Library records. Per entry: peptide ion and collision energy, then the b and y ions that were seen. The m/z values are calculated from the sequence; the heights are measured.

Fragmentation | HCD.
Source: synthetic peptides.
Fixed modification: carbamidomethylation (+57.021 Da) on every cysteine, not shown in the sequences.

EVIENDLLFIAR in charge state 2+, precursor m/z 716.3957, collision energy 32
175.1190 16 y1
229.1183 83 b2
246.1561 29 y2
342.2024 15 b3
359.2401 27 y3
471.2449 4 b4
506.3085 67 y4
545.7982 1 y9++
585.2878 6 b5
602.3402 3 y10++
619.3926 54 y5
700.3148 3 b6
732.4767 48 y6
813.3989 1 b7
847.5036 36 y7
926.4829 1 b8
961.5466 87 y8
1073.5514 16 b9
1090.5891 100 y9
1186.6354 3 b10
1203.6732 55 y10
1302.7416 1 y11

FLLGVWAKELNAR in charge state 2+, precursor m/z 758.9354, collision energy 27
175.1190 5 y1
246.1561 2 y2
261.1598 33 b2
360.1990 4 y3
374.2438 6 b3
431.2653 19 b4
473.2831 11 y4
494.2722 13 y8++
530.3337 18 b5
543.8063 10 y9++
572.3171 42 y10++
602.3256 18 y5
628.8591 85 y11++
685.4012 17 y12++
716.4130 10 b6
730.4206 32 y6
787.4501 7 b7
801.4577 43 y7
915.5451 2 b8
987.5370 100 y8
1044.5876 4 b9
1086.6055 10 y9
1143.6270 35 y10
1157.6718 1 b10
1256.7109 18 y11

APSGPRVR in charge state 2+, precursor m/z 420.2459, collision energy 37
169.0972 19 b2
175.1190 51 y1
292.6850 8 y5++
384.7274 100 y7++
584.3627 9 y5
671.3947 21 y6

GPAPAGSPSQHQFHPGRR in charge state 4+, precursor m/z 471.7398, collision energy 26
155.0815 28 b2
175.1190 3 y1
226.1186 20 b3
243.1508 4 y4++
323.1714 1 b4
345.5179 2 y8+++
385.2144 1 y6++
394.2085 1 b5
417.2148 1 y10+++
449.2437 2 y7++
449.5657 11 y11+++
478.5764 3 y12+++
485.2943 2 y4
497.5835 7 y13+++
517.7732 6 y8++
521.2626 11 y14+++
553.6135 100 y15+++
577.2925 10 y16+++
581.8025 2 y9++
625.3185 3 y10++
673.8448 25 y11++
717.3609 5 y12++
745.8716 33 y13++
781.3902 30 y14++
829.9166 1 y15++

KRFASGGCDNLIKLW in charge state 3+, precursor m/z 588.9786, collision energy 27
205.0972 71 y1
285.2033 3 b2
295.6741 2 b5++
318.1812 55 y2
324.1848 2 b6++
336.7258 2 y5++
352.6956 6 b7++
393.7473 2 y6++
432.7109 24 b8++
446.2762 57 y3
490.2244 57 b9++
503.3089 6 b4
531.2761 4 y8++
547.2458 56 b10++
559.3602 75 y4
603.7878 100 b11++
647.3624 8 b6
660.3299 75 b12++
672.4443 22 y5
704.3839 14 b7
724.3774 44 b13++
780.9194 83 b14++
786.4872 17 y6
818.9169 3 y14++
864.4145 3 b8
901.5142 12 y7
979.4414 11 b9
1093.4844 7 b10
1206.5684 5 b11
1319.6525 5 b12

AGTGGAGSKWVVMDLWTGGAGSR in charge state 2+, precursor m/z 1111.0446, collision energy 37
175.1190 29 y1
287.1350 10 b4
319.1725 10 y3
344.1565 28 b5
504.2525 19 y6
605.3002 28 y7
687.3420 15 b9
791.3795 35 y8
873.4213 23 b10
904.4636 100 y9
972.4897 15 b11
1019.4905 33 y10
1071.5582 11 b12
1150.5310 54 y11
1249.5994 90 y12
1348.6678 61 y13
1534.7471 67 y14

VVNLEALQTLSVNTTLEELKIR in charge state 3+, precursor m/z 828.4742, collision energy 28
175.1190 10 y1
199.1441 59 b2
288.2030 7 y2
313.1870 100 b3
416.2980 8 y3
426.2711 27 b4
450.7793 1 y7++
501.3031 1 y8++
529.3820 5 y4
551.8270 2 y9++
555.3137 18 b5
608.8484 8 y10++
626.3508 17 b6
701.8986 23 y12++
739.4349 9 b7
758.4407 22 y13++
787.4672 8 y6
808.9645 49 y14++
867.4935 5 b8
872.9938 65 y15++
900.5513 8 y7
929.5358 68 y16++
965.0544 100 y17++
968.5411 4 b9
1001.5990 9 y8
1029.5757 100 y18++
1086.1177 34 y19++
1102.6466 8 y9
1143.1392 82 y20++
1192.6733 6 y21++
1216.6896 22 y10
1315.7579 10 y11
1402.7900 25 y12
1515.8740 7 y13
1616.9218 6 y14
1744.9803 2 y15

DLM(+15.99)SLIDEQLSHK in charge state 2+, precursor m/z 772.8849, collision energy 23
147.1128 10 y1
229.1183 2 b2
284.1717 8 y2
371.1981 16 y6++
371.2037 16 y3
376.1537 19 b3
463.1857 13 b4
484.2878 8 y4
576.2698 23 b5
612.3464 6 y5
658.8294 44 y11++
689.3538 19 b6
715.3714 17 y12++
741.3890 100 y6
804.3808 11 b7
856.4159 44 y7
969.5000 65 y8
1082.5841 10 y9
1169.6161 29 y10
1174.5660 4 b10
1261.5980 3 b11
1398.6570 2 b12